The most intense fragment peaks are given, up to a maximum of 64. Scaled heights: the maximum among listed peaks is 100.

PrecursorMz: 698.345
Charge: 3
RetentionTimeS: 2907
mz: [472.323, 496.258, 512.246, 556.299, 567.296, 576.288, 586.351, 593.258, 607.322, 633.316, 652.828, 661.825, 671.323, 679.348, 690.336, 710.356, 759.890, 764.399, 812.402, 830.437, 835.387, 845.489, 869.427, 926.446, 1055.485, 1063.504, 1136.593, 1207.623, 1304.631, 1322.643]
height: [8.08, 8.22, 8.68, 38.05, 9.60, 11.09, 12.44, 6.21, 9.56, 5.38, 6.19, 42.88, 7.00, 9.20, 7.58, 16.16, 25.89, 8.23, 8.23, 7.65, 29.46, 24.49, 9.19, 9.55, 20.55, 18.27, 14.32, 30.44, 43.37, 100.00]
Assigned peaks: 496.258 = internal PVANN | 512.246 = b9(2+) | 567.296 = internal PVANNA | 607.322 = b6-NH3 | 652.828 = b12-H2O(2+) | 661.825 = b12(2+) | 710.356 = b13(2+) | 759.890 = b14(2+) | 869.427 = b8-NH3 | 1136.593 = b10 | 1207.623 = b11 | 1304.631 = b12-H2O | 1322.643 = b12
Interpretation: GPIENLFDHIADPVANNAW, 35%; or GPIENLFDHLADPVANNAW, 35%
I/L variants: identical fragment masses.
Observed mass: 2092.013 Da

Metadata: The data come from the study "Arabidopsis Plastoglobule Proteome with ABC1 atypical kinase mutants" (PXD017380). Taxonomy: Arabidopsis thaliana. Enzyme: trypsin. The peptides were measured on Q Exactive.